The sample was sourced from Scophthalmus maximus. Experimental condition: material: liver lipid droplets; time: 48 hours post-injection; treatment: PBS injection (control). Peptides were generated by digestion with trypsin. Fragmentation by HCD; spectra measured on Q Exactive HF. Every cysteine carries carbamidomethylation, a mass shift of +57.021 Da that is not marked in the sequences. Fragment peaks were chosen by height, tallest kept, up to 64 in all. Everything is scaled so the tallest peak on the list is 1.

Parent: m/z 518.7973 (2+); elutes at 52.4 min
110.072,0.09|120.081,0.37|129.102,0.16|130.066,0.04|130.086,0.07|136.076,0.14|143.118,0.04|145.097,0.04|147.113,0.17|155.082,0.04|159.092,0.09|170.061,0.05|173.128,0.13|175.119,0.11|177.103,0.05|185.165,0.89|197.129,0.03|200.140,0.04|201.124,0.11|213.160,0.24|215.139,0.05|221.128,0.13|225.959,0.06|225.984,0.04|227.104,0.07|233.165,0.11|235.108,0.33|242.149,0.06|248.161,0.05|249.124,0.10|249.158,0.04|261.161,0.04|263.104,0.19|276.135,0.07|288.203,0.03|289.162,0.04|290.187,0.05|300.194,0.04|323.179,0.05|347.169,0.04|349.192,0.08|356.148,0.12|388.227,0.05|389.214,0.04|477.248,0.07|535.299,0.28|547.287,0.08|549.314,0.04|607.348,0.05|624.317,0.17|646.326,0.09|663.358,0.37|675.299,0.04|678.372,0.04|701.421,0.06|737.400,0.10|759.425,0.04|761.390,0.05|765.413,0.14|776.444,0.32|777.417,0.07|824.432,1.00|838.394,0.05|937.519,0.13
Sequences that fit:
1) VISLFQAMK | high
Molecular formula: C48H81N11O12S; Theoretical neutral mass: 1035.5787 Da; Measured neutral mass: 1035.580 Da; Residues whose order the peaks leave open: A7-M8
Interpreted peaks:
y1 147.113
y3 349.192
y4 477.248
y5 624.317
y6 737.400
y7 824.432
y8 937.519
b2 213.160
b3 300.194
y1-H2O 129.102
y1-NH3 130.086
a2 185.165
IS-CO internal 173.128
IS internal 201.124
LF-CO internal 233.165
LF internal 261.161
FQ internal 276.135
FQA internal 347.169
immonium F 120.081